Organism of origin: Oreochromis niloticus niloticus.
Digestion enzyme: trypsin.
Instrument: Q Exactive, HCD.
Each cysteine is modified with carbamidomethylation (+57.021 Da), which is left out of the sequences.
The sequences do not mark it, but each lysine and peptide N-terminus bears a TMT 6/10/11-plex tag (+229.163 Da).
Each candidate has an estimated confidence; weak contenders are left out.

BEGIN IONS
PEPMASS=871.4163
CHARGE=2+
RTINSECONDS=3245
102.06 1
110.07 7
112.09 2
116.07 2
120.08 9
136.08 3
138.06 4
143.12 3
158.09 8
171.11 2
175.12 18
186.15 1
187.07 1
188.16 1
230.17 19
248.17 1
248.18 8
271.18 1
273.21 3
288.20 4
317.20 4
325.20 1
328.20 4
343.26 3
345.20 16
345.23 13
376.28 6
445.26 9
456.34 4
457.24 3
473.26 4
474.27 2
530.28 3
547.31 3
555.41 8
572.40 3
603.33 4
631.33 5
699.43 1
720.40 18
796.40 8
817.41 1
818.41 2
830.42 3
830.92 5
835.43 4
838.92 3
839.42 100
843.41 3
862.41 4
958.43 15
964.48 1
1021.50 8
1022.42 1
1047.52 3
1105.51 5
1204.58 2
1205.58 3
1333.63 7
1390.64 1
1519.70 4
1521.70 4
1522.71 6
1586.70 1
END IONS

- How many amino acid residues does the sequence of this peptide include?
  13 residues long.

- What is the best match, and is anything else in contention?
  DQGTM(ox)EDFVEGLR
Posterior probability: 0.99
Also possible: n/a

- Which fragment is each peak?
  immonium E = 102.06, immonium R-NH3 = 112.09, immonium F = 120.08, y(1)-NH3 = 158.09, y(1) = 175.12, tag ion = 230.17, y(2)-NH3 = 271.18, y(2) = 288.20, a(1) = 317.20, y(3)-NH3 = 328.20, b(1) = 345.20, y(3) = 345.23, a(2) = 445.26, y(4)-NH3 = 457.24, b(2) = 473.26, y(4) = 474.27, b(3) = 530.28, a(4) = 603.33, b(4) = 631.33, y(6) = 720.40, y(7)-NH3 = 818.41, y(7) = 835.43, precursor-CH4SO²⁺ = 839.42, b(6)-CH4SO = 843.41, precursor-H2O²⁺ = 862.41, b(7)-CH4SO = 958.43, y(8) = 964.48, b(7) = 1022.42, y(9)-CH4SO = 1047.52, y(11)-CH4SO = 1205.58, b(11)-CH4SO = 1390.64

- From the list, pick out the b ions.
  b1, b2, b3, b4 and b7.

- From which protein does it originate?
  EF-hand domain-containing protein (zgc:153867, I3K290), residues 138 to 150.